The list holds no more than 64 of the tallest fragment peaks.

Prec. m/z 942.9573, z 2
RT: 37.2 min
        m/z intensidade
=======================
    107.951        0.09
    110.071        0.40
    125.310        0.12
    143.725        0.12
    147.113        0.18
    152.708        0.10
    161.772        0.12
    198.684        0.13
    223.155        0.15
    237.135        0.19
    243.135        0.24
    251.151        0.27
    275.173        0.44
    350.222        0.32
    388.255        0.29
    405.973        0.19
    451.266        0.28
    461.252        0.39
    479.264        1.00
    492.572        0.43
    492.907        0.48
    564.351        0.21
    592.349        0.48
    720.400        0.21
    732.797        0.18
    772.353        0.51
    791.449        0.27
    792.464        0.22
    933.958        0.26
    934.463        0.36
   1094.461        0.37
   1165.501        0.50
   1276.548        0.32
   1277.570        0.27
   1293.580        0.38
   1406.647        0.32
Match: EIVHIQAGQC(cys)GNQIGAK
Est. probability: 0.40
Could also be: EIVHLQAGQC(cys)GNQIGAK (0.40)
Identified fragments (first sequence): immonium H = 110.071 | y1+ = 147.113 | HI-CO internal = 223.155 | VH internal = 237.135 | b2+ = 243.135 | HI internal = 251.151 | y3+ = 275.173 | y4+ = 388.255 | a4+ = 451.266 | b4-H2O+ = 461.252 | b4+ = 479.264 | a5+ = 564.351 | b5+ = 592.349 | b6+ = 720.400 | y14++ = 772.353 | b7+ = 791.449 | p-H2O++ = 933.958 | p-H2O++ 13C = 934.463 | y10+ = 1094.461 | y11+ = 1165.501 | y12-NH3+ = 1276.548 | y12+ = 1293.580 | y13+ = 1406.647

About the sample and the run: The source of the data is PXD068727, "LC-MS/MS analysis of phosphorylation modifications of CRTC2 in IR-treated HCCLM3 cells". Species of origin: Homo sapiens. CRTC2 pull-down with Dynabeads from irradiated cells; reduction, alkylation, overnight trypsin digestion; EASY-nLC 1200 C18 nano-LC, 130 min gradient; Orbitrap Eclipse, data-dependent acquisition, MS1 60,000 and MS2 15,000 resolution. Protein digestion was performed with trypsin. Tandem mass spectra were obtained on Orbitrap Eclipse by means of HCD fragmentation.